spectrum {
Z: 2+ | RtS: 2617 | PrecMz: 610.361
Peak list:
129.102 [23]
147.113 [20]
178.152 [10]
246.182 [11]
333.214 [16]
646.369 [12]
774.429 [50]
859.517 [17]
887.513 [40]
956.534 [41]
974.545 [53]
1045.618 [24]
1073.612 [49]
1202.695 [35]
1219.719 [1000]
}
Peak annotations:
| m/z | ion |
|---|---|
| 129.102 | y1-H2O+ |
| 147.113 | y1+ |
| 246.182 | y2+ |
| 333.214 | y3+ |
| 646.369 | b5+ |
| 774.429 | b6+ |
| 859.517 | a7+ |
| 887.513 | b7+ |
| 956.534 | b8-H2O+ |
| 974.545 | b8+ |
| 1045.618 | a9+ |
| 1073.612 | b9+ |
| 1219.719 | parent+ |
Top candidate: RLVNYQISVK (0.99)
Calculated mass: 1218.7085 Da | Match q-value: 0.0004 | Neutral mass: 1218.707 Da

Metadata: The origin of the sample is Homo sapiens. These peptides were analyzed without prior protease digestion. The mass spectrometer was Q Exactive HF.